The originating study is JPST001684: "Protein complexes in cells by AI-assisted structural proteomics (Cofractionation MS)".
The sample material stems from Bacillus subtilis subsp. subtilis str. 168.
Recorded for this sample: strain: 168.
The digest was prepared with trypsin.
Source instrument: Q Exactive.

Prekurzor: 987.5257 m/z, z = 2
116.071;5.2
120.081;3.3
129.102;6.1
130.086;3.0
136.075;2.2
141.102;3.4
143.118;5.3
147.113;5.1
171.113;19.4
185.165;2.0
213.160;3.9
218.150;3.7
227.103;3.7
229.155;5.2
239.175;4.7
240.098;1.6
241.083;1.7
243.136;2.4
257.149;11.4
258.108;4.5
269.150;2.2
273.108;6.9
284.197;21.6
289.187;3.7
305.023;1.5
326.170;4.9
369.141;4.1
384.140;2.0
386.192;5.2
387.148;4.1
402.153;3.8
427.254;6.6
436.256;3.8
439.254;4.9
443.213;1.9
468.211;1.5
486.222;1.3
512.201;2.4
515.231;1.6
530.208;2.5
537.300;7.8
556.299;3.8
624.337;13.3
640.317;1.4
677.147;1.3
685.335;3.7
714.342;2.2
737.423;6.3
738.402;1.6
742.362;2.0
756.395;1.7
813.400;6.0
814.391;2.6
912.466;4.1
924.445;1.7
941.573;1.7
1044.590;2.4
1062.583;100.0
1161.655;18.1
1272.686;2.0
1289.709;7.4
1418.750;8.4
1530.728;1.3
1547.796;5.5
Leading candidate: AVLE(me)EEQVPEVLSTFAAK (90%)
PTMs: methylation on E4
Monoisotopic mass: 1973.0357 Da
Precursor error: +0.6 ppm
Share of listed intensity explained: 85%
Backbone bonds with an ion: 14 of 17
Source protein: Glutamate--tRNA ligase (gltX, P22250)
Observed mass: 1973.037 Da
Fragment ions: 1062.583 (y10+) | 284.197 (b3+) | 171.113 (b2+) | 1161.655 (y11+) | 624.337 (y6+) | 257.149 (internal LE(me)) | 1418.750 (y13+) | 537.300 (y5+) | 1289.709 (y12+) | 273.108 (internal E(me)E) | 427.254 (b4+) | 737.423 (y7+) | 129.102 (y1-H2O+) | 813.400 (b7+) | 1547.796 (y14+) | 143.118 (a2+) | 386.192 (internal LE(me)E) | 229.155 (internal LE(me)-CO) | 147.113 (y1+) | 439.254 (internal PEVL) | 326.170 (internal VPE) | 258.108 (internal EQ) | 912.466 (b8+) | 213.160 (internal VL) | 402.153 (internal E(me)EE) | 436.256 (y4+) | 556.299 (b5+) | 289.187 (y3+) | 227.103 (internal PE) | 685.335 (b6+) | 218.150 (y2+) | 120.081 (immonium F) | 130.086 (y1-NH3+) | 530.208 (internal E(me)EEQ) | 1272.686 (y12-NH3+) | 185.165 (internal VL-CO) | 384.140 (internal E(me)EE-H2O) | 515.231 (internal LE(me)EE) | 240.098 (internal EQ-H2O) | 486.222 (internal EEQV)